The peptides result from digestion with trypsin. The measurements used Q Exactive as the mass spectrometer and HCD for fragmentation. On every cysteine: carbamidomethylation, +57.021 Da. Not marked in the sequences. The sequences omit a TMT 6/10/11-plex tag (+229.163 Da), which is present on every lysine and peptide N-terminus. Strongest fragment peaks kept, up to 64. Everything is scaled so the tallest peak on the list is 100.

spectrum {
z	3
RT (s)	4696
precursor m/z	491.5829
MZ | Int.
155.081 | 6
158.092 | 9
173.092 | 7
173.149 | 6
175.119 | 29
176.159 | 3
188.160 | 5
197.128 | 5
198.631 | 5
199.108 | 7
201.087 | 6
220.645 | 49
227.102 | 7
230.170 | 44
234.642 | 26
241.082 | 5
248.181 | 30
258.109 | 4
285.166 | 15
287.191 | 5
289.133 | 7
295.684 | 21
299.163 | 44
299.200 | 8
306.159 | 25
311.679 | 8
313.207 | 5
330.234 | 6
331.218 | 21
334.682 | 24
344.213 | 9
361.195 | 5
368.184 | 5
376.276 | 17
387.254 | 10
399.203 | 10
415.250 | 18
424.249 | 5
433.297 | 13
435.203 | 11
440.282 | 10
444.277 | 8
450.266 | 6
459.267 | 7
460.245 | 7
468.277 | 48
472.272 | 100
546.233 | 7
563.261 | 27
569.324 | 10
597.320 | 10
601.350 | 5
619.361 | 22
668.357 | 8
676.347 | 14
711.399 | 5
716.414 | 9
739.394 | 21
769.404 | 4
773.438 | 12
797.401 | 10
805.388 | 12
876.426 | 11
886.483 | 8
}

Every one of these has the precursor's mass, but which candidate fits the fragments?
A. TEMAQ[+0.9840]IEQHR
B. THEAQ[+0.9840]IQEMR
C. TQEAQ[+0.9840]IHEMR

B, which is THEAQ[+0.9840]IQEMR. The b and y ion matches total 2 for A, 16 for B and 4 for C.

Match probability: 0.99
Peak annotations: y1 (175.12), y2 (306.16), y3 (435.20), y4 (563.26), y5 (676.35), y6 (805.39), y7 (876.43), b1 (331.22), b2 (468.28), b2^2+ (234.64), b3 (597.32), b3^2+ (299.16), b4 (668.36), b4^2+ (334.68), b5 (797.40), b5^2+ (399.20), y1-NH3 (158.09), y2-NH3 (289.13), y4-NH3 (546.23), b2-H2O (450.27), a2 (440.28), a3 (569.32), a5 (769.40), internal EA-CO (173.09), internal EA (201.09), internal QE (258.11), whole tag (230.17)